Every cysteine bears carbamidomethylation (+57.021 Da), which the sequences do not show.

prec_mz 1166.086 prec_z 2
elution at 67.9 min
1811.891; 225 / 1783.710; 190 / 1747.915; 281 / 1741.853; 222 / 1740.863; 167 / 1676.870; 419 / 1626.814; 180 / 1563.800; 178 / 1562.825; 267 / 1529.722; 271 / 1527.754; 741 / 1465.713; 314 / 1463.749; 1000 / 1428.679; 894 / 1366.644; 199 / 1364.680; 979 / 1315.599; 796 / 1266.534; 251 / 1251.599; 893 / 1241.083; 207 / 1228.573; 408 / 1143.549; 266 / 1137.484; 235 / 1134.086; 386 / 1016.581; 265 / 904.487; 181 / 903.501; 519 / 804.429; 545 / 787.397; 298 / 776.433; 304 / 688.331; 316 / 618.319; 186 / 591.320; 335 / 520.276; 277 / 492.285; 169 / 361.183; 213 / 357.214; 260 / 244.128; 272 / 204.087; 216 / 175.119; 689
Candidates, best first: {"KDLYANVVLSGGTTM[Oxidation]FSGIADR": 0.99}
Modifications: oxidation on M15 | Molecular formula: C101H163N27O34S | Matched intensity: 81% | Cleavages seen: 12 of 21 | Protein: Actin (DPMN_090958, A0A9D4QYS5) | Location: 292-313 | Neutral mass: 2330.157 Da
Assignments: 175.119 [y1] | 361.183 [y3] | 618.319 [y6] | 1228.573 [y12] | 1315.599 [y13] | 1428.679 [y14] | 1527.754 [y15] | 1626.814 [y16] | 1740.863 [y17] | 1811.891 [y18] | 244.128 [b2] | 357.214 [b3] | 520.276 [b4] | 591.320 [b5] | 804.429 [b7] | 903.501 [b8] | 1016.581 [b9] | 1251.599 [y13-64] | 1364.680 [y14-64] | 1463.749 [y15-64] | 1562.825 [y16-64] | 1676.870 [y17-64] | 688.331 [b6-17] | 787.397 [b7-17] | 492.285 [a4] | 776.433 [a7] | 1134.086 [precursor-64^2+] | 1741.853 [y17 isotope]

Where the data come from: Sample organism: Dreissena polymorpha. Digestion was done with trypsin. Instrument of acquisition: Q Exactive.